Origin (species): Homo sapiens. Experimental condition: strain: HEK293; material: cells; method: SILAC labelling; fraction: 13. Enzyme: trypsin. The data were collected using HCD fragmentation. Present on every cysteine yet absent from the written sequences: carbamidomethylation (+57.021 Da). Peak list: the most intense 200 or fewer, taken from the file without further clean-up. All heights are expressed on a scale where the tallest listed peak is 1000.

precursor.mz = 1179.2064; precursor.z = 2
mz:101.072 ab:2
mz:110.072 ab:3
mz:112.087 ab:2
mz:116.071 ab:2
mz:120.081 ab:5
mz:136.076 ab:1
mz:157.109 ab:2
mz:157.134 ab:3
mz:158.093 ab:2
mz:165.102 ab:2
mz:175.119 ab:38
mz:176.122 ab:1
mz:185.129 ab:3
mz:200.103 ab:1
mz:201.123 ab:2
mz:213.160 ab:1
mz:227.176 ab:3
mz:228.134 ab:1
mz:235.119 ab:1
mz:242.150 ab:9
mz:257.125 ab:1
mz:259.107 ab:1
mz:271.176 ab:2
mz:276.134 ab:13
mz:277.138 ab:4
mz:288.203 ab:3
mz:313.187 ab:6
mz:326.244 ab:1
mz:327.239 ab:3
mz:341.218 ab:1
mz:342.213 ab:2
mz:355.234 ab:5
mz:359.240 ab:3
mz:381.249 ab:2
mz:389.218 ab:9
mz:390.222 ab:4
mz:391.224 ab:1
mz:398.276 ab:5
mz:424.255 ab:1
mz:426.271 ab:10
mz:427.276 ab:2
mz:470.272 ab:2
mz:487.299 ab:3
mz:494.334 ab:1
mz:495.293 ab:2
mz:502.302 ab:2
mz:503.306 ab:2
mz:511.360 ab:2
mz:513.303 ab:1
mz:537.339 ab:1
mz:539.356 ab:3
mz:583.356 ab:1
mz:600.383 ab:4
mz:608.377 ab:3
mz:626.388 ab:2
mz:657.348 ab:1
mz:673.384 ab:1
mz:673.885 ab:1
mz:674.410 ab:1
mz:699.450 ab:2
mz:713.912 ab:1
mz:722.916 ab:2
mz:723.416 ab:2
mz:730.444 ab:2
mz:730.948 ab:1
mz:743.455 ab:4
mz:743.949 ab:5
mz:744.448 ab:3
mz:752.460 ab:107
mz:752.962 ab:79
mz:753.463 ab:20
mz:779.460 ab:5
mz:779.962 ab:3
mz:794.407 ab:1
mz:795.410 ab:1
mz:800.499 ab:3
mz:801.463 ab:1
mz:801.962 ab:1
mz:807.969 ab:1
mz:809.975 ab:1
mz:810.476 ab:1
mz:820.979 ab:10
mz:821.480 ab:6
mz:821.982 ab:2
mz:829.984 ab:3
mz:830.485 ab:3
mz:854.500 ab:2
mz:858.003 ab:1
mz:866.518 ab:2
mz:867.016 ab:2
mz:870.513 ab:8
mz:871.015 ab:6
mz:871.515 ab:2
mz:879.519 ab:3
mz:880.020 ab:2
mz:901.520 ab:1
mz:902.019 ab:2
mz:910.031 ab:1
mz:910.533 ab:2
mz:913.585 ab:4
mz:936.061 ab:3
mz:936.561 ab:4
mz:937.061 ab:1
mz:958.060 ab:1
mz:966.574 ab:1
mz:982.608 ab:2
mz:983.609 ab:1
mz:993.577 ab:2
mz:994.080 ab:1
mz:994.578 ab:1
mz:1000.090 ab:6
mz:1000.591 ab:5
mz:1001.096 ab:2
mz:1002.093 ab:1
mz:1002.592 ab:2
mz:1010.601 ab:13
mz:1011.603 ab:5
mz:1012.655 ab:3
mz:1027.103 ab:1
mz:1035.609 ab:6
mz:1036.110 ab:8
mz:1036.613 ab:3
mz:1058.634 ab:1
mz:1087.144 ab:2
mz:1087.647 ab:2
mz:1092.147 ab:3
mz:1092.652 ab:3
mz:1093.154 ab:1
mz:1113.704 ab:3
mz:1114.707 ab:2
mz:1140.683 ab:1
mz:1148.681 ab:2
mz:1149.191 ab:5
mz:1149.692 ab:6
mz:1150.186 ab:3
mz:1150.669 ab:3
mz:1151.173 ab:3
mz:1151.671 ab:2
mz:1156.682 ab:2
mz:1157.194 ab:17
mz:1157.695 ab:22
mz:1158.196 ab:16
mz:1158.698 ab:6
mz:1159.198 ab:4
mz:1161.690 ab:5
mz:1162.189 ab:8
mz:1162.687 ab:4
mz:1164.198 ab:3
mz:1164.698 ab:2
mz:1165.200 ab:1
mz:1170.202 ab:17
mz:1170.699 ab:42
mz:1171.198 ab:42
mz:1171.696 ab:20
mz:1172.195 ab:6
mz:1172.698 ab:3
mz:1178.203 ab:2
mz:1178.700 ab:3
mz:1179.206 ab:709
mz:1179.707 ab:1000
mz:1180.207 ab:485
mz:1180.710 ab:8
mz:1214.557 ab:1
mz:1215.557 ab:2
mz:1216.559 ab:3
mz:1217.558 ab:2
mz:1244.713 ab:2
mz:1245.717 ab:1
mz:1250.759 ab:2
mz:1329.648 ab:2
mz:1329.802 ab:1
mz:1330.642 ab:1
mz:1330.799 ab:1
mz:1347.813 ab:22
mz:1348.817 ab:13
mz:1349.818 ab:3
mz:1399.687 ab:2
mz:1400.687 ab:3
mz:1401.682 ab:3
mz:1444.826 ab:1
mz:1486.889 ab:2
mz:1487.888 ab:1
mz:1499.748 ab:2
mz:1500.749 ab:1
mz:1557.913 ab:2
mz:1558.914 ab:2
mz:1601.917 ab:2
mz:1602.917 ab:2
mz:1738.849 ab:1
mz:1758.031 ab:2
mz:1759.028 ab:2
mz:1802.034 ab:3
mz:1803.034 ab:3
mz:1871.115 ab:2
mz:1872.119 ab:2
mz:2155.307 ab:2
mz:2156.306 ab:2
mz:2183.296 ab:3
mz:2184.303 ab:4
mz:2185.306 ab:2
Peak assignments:
175.119 y(1)
288.203 y(2)
359.240 y(3)
487.299 y(4)
600.383 y(5)
699.450 y(6)
800.499 y(7)
913.585 y(8)
1012.655 y(9)
1113.704 y(10)
1250.759 y(11)
1347.813 y(12)
674.410 y(12)^2+
752.460 y(13)^2+
809.975 y(14)^2+
866.518 y(15)^2+
910.031 y(16)^2+
966.574 y(17)^2+
1058.634 y(19)^2+
1087.144 y(20)^2+
185.129 b(2)
242.150 b(3)
355.234 b(4)
426.271 b(5)
539.356 b(6)
626.388 b(7)
854.500 b(9)
1010.601 b(10)
1244.713 b(12)
673.384 b(13)^2+
1444.826 b(14)
722.916 b(14)^2+
1557.913 b(15)
779.460 b(15)^2+
829.984 b(16)^2+
1758.031 b(17)
879.519 b(17)^2+
1871.115 b(18)
936.061 b(18)^2+
1000.090 b(19)^2+
1035.609 b(20)^2+
2183.296 b(21)
1092.147 b(21)^2+
157.109 y(1)-H2O
158.093 y(1)-NH3
271.176 y(2)-NH3
342.213 y(3)-NH3
470.272 y(4)-NH3
583.356 y(5)-NH3
1329.802 y(12)-H2O
1486.889 y(13)-NH3
743.455 y(13)-H2O^2+
743.949 y(13)-NH3^2+
1601.917 y(14)-NH3
801.463 y(14)-NH3^2+
858.003 y(15)-NH3^2+
1802.034 y(16)-NH3
901.520 y(16)-NH3^2+
958.060 y(17)-NH3^2+
608.377 b(7)-H2O
993.577 b(10)-NH3
713.912 b(14)-H2O^2+
820.979 b(16)-H2O^2+
870.513 b(17)-H2O^2+
1027.103 b(20)-NH3^2+
157.134 a(2)
327.239 a(4)
398.276 a(5)
511.360 a(6)
982.608 a(10)
2155.307 a(21)
1170.202 p-H2O^2+
1170.699 p-NH3^2+
1179.206 p^2+
200.103 int. QA
201.123 int. IS
213.160 int. VL
235.119 int. PH
313.187 int. IQA
341.218 int. VIQ
101.072 imm Q
110.072 imm H
112.087 imm R-NH3
176.122 y(1) M+1
427.276 b(5) M+1
673.885 b(13)^2+ M+1
723.416 b(14)^2+ M+1
744.448 y(13)-NH3^2+ M+1
752.962 y(13)^2+ M+1
753.463 y(13)^2+ M+2
779.962 b(15)^2+ M+1
801.962 y(14)-NH3^2+ M+1
810.476 y(14)^2+ M+1
821.480 b(16)-H2O^2+ M+1
821.982 b(16)-H2O^2+ M+2
830.485 b(16)^2+ M+1
867.016 y(15)^2+ M+1
871.015 b(17)-H2O^2+ M+1
871.515 b(17)-H2O^2+ M+2
880.020 b(17)^2+ M+1
902.019 y(16)-NH3^2+ M+1
910.533 y(16)^2+ M+1
936.561 b(18)^2+ M+1
937.061 b(18)^2+ M+2
983.609 a(10) M+1
994.578 b(10)-NH3 M+1
1000.591 b(19)^2+ M+1
1001.096 b(19)^2+ M+2
1011.603 b(10) M+1
1036.110 b(20)^2+ M+1
1036.613 b(20)^2+ M+2
1087.647 y(20)^2+ M+1
1092.652 b(21)^2+ M+1
1093.154 b(21)^2+ M+2
1114.707 y(10) M+1
1171.198 p-NH3^2+ M+1
1171.696 p-NH3^2+ M+2
1172.195 p-NH3^2+ M+3
1179.707 p^2+ M+1
1180.207 p^2+ M+2
1180.710 p^2+ M+3
1245.717 b(12) M+1
1330.799 y(12)-H2O M+1
1348.817 y(12) M+1
1349.818 y(12) M+2
1487.888 y(13)-NH3 M+1
1558.914 b(15) M+1
1602.917 y(14)-NH3 M+1
1759.028 b(17) M+1
1803.034 y(16)-NH3 M+1
1872.119 b(18) M+1
2156.306 a(21) M+1
2184.303 b(21) M+1
2185.306 b(21) M+2
Call: ALGLAISLDRPHTVLTVIQAIR, very strong, 99%
Mods: none; Precursor error: +1.2 ppm; Bonds covered: 20 of 21; Protein: Transducin beta-like protein 3 (TBL3, Q12788); Organism: Homo sapiens; Precursor neutral mass: 2356.398 Da; Order not fixed by the main ion series: A1-L2